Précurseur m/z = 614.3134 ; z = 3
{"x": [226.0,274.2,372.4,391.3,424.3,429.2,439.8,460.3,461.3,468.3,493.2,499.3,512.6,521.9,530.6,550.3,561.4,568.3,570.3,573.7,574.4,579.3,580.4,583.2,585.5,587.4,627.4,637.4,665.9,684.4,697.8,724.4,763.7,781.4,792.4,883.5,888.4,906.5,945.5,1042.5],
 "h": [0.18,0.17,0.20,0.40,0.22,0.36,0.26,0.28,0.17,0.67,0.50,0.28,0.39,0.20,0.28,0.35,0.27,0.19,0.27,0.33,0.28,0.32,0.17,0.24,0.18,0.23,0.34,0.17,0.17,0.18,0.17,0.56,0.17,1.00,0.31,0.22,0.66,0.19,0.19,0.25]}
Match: (cam)-EAGPRPPGSGPGPGPTPGAK [low, 55%]; else E(cam)AGPRPPGSGPGPGPTPGAK [very low, 15%]
Neutral mass: 1839.918 Da
Annotated peaks, assuming the first: 372.4 is y4; 391.3 is y9++; 439.8 is y10++; 468.3 is y11++; 521.9 is b11-H2O++; 530.6 is b11++; 550.3 is b5-H2O or b12-H2O++; 568.3 is b5; 570.3 is y6; 627.4 is y7; 637.4 is y15++ or a6; 724.4 is y8; 781.4 is y9; 792.4 is y18++; 888.4 is b9-H2O; 906.5 is b9; 945.5 is b10-H2O; 1042.5 is b11-H2O

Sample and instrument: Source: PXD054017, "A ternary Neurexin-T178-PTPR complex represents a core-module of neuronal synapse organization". The study covers Mus musculus and Rattus norvegicus. Conditions of this sample: material: brain membrane fraction; treatment: affinity purification with anti-NRX1A; method: Orbitrap Elite, CID top10. Proteolysis: trypsin. Expect fragment mass errors of up to 0.5 m/z.